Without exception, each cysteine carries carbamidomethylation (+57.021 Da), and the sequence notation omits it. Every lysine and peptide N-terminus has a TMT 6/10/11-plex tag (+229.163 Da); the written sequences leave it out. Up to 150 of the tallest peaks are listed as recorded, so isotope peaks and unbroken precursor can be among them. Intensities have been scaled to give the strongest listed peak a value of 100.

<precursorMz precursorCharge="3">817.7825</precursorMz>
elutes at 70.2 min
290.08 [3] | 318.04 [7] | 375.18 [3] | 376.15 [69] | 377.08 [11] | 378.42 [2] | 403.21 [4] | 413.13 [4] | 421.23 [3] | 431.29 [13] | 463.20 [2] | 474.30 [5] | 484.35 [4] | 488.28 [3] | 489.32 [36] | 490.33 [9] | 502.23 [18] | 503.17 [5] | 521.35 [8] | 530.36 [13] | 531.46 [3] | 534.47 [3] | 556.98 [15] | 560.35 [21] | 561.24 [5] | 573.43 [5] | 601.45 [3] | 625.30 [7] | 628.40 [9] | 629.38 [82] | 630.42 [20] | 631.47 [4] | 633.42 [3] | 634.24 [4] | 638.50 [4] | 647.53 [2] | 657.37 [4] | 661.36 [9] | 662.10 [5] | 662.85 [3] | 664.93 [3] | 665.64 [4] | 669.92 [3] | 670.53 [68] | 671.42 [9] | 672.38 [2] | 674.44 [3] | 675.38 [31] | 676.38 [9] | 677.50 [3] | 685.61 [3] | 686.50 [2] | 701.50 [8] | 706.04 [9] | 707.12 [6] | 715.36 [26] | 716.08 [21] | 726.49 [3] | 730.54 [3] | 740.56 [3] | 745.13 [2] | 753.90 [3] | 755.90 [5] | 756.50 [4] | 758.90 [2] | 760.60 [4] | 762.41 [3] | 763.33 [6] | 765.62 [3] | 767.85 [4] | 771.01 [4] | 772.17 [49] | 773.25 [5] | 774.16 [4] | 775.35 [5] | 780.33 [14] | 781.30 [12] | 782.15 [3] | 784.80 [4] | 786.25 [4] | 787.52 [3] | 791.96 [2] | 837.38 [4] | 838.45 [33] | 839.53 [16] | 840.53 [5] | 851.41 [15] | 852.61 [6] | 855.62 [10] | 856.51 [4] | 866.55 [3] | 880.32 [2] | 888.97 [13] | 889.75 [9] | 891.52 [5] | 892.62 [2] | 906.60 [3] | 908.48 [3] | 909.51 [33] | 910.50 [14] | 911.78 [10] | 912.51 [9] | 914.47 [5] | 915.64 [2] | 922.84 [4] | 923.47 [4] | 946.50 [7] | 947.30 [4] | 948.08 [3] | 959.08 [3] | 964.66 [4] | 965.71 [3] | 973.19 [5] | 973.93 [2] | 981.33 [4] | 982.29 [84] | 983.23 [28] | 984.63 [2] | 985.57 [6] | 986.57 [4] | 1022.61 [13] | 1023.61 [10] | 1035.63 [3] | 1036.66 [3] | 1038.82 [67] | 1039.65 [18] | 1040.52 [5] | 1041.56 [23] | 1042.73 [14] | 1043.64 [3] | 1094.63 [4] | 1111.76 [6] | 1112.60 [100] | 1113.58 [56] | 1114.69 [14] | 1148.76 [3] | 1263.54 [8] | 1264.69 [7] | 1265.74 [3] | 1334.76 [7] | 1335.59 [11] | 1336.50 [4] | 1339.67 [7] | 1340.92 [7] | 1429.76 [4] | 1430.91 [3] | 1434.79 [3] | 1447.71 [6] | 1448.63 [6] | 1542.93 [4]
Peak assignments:
| m/z | ion |
|---|---|
| 376.15 | y1 |
| 489.32 | y2 |
| 560.35 | y3 |
| 675.38 | y4 |
| 838.45 | y5 |
| 909.51 | y6 |
| 1022.61 | y7 |
| 1339.67 | y10 |
| 670.53 | y10^2 |
| 706.04 | y11^2 |
| 911.78 | y14^2 |
| 431.29 | b2 |
| 530.36 | b3 |
| 629.38 | b4 |
| 726.49 | b5 |
| 1041.56 | b7 |
| 521.35 | b7^2 |
| 1112.60 | b8 |
| 556.98 | b8^2 |
| 1429.76 | b11 |
| 715.36 | b11^2 |
| 772.17 | b12^2 |
| 888.97 | b14^2 |
| 982.29 | b16^2 |
| 1038.82 | b17^2 |
| 657.37 | y4-H2O |
| 891.52 | y6-H2O |
| 661.36 | y10-H2O^2 |
| 403.21 | a2 |
| 502.23 | a3 |
| 377.08 | y1 iso1 |
| 490.33 | y2 iso1 |
| 531.46 | b3 iso1 |
| 561.24 | y3 iso1 |
| 630.42 | b4 iso1 |
| 676.38 | y4 iso1 |
| 839.53 | y5 iso1 |
| 892.62 | y6-H2O iso1 |
| 910.50 | y6 iso1 |
| 1023.61 | y7 iso1 |
| 1042.73 | b7 iso1 |
| 1113.58 | b8 iso1 |
| 1430.91 | b11 iso1 |
ID: NSVVPEWAPGYIAYDALK [99%]
PTMs: only the fixed ones; Elemental formula: C110[13C]8H177N23[15N]2O31; Explained intensity: 65%; Backbone bonds with an ion: 13 of 17; Neutral mass: 2450.326 Da

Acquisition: This one is from Pelagomonas calceolata. Cell pellets lysed, proteins reduced, alkylated, trypsin digested, C18 desalted, TMT10plex labelled with pooled reference channels, five sets fractionated by high-pH C18 and analysed on an LTQ Orbitrap Velos. The sample: strain: CCMP1756; material: cells; medium: Aquil synthetic seawater; mixed conditions: iron replete, deplete and resupply at high and low light, day and night, plus pooled reference; fraction: 3. Proteins were cut into peptides with trypsin. Acquired on LTQ Orbitrap Velos with CID. Fragment tolerance: 0.5 m/z.